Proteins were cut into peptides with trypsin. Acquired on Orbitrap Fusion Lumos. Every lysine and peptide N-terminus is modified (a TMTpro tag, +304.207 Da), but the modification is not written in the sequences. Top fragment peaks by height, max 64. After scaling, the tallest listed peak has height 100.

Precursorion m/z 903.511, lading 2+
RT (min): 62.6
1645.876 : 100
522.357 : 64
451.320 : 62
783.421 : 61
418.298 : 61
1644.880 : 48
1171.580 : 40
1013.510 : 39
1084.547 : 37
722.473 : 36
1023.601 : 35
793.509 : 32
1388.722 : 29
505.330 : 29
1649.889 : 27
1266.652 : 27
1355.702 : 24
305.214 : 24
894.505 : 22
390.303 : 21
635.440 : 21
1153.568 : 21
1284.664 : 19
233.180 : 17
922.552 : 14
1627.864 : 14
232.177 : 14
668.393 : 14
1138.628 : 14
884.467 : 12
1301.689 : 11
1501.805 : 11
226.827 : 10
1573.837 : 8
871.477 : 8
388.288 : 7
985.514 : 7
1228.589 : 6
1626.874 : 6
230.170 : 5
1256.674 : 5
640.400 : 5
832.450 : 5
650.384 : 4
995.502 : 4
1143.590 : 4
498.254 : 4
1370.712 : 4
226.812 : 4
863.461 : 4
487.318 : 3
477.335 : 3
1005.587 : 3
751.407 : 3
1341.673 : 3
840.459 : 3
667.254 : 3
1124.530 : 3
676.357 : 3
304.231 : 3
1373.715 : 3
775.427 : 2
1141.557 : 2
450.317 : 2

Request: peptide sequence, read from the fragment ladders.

Taking the precursor at m/z 903.511 with its charge of 2+, we get a neutral mass of 1805.007 Da.

The y series is read from the C-terminus and starts from water plus a proton (19.018):
y1 451.320: +432.302 = K(+304.21)
y2 522.357: +71.037 = A
y3 635.440: +113.083 = L/I
y4 722.473: +87.033 = S
y5 793.509: +71.036 = A
y6 922.552: +129.043 = E
y7 1023.601: +101.049 = T
y8 1138.628: +115.027 = D
y9 1301.689: +163.061 = Y
y10 1388.722: +87.033 = S
Beyond the last y ion, up to the whole peptide (MH+): 417.29 = L/I with the terminal +304.21

Starting from a proton (1.007), the b series reads from the N-terminus:
b1 418.298: +417.291 = L/I with the terminal +304.21
b2 505.330: +87.032 = S
b3 668.393: +163.063 = Y
b4 783.421: +115.028 = D
b5 884.467: +101.046 = T
b6 1013.510: +129.043 = E
b7 1084.547: +71.037 = A
b8 1171.580: +87.033 = S
b9 1284.664: +113.084 = L/I
b10 1355.702: +71.038 = A
From: last b ion; to: whole peptide (MH+ - H2O); difference: 432.30 = K(+304.21)

LSYDTEASIAK matches; calculated mass 1805.007 Da. The steps do not tell L from I, so the letters chosen there are not shown by the ladders.

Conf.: 99%
Ions assigned:
305.214  intact tag
390.303  a1
418.298  b1
451.320  y1
477.335  a2
487.318  b2-H2O
505.330  b2
522.357  y2
635.440  y3
640.400  a3
650.384  b3-H2O
668.393  b3
722.473  y4
783.421  b4
793.509  y5
884.467  b5
894.505  p-H2O^2+
922.552  y6
985.514  a6
995.502  b6-H2O
1005.587  y7-H2O
1013.510  b6
1023.601  y7
1084.547  b7
1138.628  y8
1143.590  a8
1153.568  b8-H2O
1171.580  b8
1256.674  a9
1266.652  b9-H2O
1284.664  b9
1301.689  y9
1355.702  b10
1370.712  y10-H2O
1388.722  y10